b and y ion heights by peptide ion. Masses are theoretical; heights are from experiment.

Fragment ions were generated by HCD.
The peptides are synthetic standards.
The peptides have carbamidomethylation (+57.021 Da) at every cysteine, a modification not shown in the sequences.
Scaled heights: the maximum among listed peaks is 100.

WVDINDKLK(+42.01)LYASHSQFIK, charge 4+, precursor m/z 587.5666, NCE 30
147.11 17 y1
260.20 5 y2
286.15 11 b2
380.21 6 y6++
401.18 3 b3
407.27 2 y3
423.73 5 y7++
459.25 5 y8++
492.95 1 y12+++
535.64 1 y13+++
540.78 9 y9++
573.99 4 y14+++
597.32 8 y10++
612.00 19 y15+++
622.36 14 y5
649.69 28 y16+++
682.37 28 y11++
688.04 100 y17+++
721.06 45 y18+++
734.38 1 b18+++
738.91 12 y12++
759.41 11 y6
802.96 5 y13++
846.45 14 y7
860.48 7 y14++
917.48 36 y8
974.04 3 y16++
1031.55 6 y17++
1080.55 13 y9
1193.63 5 y10

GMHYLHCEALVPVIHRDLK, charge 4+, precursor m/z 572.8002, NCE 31
147.11 23 y1
189.07 4 b2
260.20 65 y2
326.13 23 b3
334.70 10 y5++
370.17 17 b6++
391.24 13 y6++
450.19 12 b7++
489.19 9 b4
489.30 62 y8++
514.71 28 b8++
517.29 8 y13+++
531.32 10 y4
538.83 8 y9++
550.23 100 b9++
562.98 7 y14+++
595.37 7 y10++
600.67 1 y15+++
602.28 10 b5
606.77 67 b10++
630.89 16 y11++
655.02 11 y16+++
656.30 40 b11++
668.38 48 y5
677.00 5 b17+++
695.41 11 y12++
700.71 10 y17+++
704.83 4 b12++
739.33 14 b6
754.36 1 b13++
775.43 10 y13++
781.47 37 y6
880.54 11 y7
977.59 68 y8
1076.66 3 y9
1099.44 10 b9
1212.53 11 b10
1311.60 6 b11

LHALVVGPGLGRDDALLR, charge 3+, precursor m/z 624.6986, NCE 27
175.12 3 y1
251.15 52 b2
322.19 24 b3
435.27 8 b4
472.32 5 y4
534.34 8 b5
587.35 42 y5
591.83 5 y11++
620.34 21 y12++
633.41 4 b6
669.88 30 y13++
690.43 1 b7
700.89 1 b14++
719.41 25 y14++
775.95 33 y15++
811.47 100 y16++